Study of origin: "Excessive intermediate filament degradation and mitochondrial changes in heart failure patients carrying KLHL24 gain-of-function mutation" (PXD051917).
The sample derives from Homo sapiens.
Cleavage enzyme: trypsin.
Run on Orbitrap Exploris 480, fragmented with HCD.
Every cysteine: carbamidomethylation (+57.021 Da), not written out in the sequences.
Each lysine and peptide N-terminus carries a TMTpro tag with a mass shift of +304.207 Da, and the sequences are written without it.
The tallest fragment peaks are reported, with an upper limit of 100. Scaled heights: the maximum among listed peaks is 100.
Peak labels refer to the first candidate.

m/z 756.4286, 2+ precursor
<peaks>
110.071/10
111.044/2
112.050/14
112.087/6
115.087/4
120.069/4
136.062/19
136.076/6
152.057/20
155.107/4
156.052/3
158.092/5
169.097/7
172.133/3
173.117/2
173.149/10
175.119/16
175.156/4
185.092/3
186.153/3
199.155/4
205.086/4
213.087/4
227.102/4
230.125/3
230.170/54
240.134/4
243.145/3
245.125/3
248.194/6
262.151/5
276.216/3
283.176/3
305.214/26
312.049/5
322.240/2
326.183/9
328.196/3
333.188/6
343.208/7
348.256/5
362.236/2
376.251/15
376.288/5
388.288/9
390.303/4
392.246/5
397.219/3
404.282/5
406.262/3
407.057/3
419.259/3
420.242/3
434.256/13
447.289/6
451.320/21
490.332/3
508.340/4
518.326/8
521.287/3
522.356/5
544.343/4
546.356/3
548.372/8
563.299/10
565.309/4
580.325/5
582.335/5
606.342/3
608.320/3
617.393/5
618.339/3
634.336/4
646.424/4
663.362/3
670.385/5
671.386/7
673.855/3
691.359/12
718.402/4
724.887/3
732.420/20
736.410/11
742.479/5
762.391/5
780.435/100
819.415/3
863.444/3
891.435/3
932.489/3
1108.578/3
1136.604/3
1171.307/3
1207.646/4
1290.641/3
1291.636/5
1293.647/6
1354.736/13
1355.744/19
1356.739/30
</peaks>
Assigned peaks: 112.087: imm R-NH3; 158.092: y1-NH3; 175.119: y1; 240.134: int. PAA; 305.214: intact tag; 326.183: y3-NH3; 333.188: y7-H2O^2; 343.208: y3; 348.256: a1; 376.251: b1; 397.219: y4-NH3; 447.289: b2; 490.332: a3; 518.326: b3; 565.309: y6-NH3; 582.335: y6; 617.393: b4; 732.420: b5; 780.435: y8; 1136.604: y12
Likeliest peptide: AAAVDPTPAAPAR, almost certain
Molecular formula: C60[13C]7H111N17[15N]2O20
Calculated monoisotopic mass: 1510.8428 Da
Bonds covered: 8 of 12
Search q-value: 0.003
Protein match: Alpha-tubulin N-acetyltransferase 1 (ATAT1, Q5SQI0)
Position in protein: 209-221
Taxon: Homo sapiens
Measured neutral mass: 1510.843 Da
Order taken from the database: P6-T7, P8-A10, P11-A12